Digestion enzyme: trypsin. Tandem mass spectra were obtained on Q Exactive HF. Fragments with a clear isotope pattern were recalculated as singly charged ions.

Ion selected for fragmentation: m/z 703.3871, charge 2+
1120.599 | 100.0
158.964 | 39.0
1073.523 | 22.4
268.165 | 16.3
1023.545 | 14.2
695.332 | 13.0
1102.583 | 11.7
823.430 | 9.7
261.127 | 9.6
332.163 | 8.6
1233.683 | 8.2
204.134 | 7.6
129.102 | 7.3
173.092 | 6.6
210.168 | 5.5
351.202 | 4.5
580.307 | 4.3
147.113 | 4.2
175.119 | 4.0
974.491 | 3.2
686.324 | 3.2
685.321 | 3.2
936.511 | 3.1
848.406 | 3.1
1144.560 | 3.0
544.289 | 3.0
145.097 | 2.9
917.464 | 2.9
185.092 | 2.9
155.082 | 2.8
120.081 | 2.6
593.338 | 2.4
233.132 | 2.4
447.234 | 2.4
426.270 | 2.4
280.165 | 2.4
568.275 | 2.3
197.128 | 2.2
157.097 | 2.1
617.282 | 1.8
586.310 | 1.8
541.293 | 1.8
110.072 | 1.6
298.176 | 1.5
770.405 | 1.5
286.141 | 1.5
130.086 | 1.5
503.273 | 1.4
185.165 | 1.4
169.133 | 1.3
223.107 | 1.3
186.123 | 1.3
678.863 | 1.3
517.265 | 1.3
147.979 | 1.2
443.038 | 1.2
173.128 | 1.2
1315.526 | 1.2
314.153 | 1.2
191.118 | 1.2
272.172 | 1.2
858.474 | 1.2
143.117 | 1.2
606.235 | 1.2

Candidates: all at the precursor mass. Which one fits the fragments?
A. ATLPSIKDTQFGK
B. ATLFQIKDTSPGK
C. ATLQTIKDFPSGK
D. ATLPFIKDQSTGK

Choice A, ATLPSIKDTQFGK. Matched b and y fragment ions: 11 for A, 5 for B, 5 for C and 6 for D.

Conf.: 0.99
Explained peaks:
y1	147.113
y2	204.134
y3	351.202
y5	580.307
y6	695.332
y7	823.430
y8	936.511
y9	1023.545
y10	1120.599
y11	1233.683
b2	173.092
y1-H2O	129.102
y1-NH3	130.086
y2-H2O	186.123
y9-H2O(2+)	503.273
y10-H2O	1102.583
b2-H2O	155.082
b3-H2O	268.165
a2	145.097
int. PS-CO	157.097
int. PS	185.092
int. LPS-H2O	280.165
int. LPS	298.176
int. PSIK	426.270
int. PSIKD	541.293
immonium F	120.081